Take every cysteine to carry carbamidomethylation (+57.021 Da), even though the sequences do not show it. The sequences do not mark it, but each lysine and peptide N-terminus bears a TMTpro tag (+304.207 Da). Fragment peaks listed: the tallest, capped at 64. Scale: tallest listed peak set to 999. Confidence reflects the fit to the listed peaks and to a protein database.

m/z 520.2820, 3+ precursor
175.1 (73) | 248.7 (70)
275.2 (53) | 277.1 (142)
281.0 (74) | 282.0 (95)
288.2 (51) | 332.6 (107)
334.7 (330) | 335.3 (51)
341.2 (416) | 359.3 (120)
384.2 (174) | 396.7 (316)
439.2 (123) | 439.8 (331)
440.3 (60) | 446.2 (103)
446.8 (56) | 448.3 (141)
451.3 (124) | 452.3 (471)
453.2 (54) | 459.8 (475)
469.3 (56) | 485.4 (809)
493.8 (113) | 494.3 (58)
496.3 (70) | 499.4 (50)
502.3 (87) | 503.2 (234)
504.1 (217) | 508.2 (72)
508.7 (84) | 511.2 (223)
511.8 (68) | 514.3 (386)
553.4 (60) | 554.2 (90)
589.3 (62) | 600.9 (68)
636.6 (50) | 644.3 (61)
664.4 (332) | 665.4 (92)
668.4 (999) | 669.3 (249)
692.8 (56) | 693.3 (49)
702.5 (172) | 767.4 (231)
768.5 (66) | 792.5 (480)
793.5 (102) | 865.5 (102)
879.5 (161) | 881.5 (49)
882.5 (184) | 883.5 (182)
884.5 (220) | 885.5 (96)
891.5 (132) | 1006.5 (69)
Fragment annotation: y1 +R = 175.1; y2 +L = 288.2; y3 +A = 359.3; y4 +H = 496.3; y4 2+ = 248.7; y5 +G = 553.4; y5 2+ = 277.1; y6 +D = 668.4; y6 2+ = 334.7; y7 +V = 767.4; y7 2+ = 384.2; y8 2+ +Q = 448.3; y10 2+ +PD = 554.2; b1 +F = 452.3; b3 +PD = 664.4; b4 +Q = 792.5; b4 2+ = 396.7; b5 +V = 891.5; b5 2+ = 446.2; b6 +D = 1006.5; b8 2+ +GH = 600.9; b9 2+ +A = 636.6; y3-H2O = 341.2; y8-H2O 2+ = 439.2; parent-H2O 3+ = 514.3; b1 isotope = 453.2; b3 isotope = 665.4; y6 isotope = 669.3; y7 isotope = 768.5; b4 isotope = 793.5
Sequence: FPDQVDGHALR (0.99)
Molecular formula: C63[13C]7H108N18[15N]2O20
Calculated mass: 1557.8224 Da
Precursor error: +1.1 ppm
Share of listed intensity explained: 55%
Bonds covered: 9 of 10
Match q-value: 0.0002
Protein's organism: Streptomyces formicae
Precursor neutral mass: 1557.824 Da
Stretches of unproven order: P2-D3

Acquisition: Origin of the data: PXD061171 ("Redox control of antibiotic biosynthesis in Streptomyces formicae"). The origin of the sample is Streptomyces formicae. The peptides result from digestion with trypsin. Data were collected with CID fragmentation on Orbitrap Eclipse. MS2 resolution: low (0.5 m/z tolerance).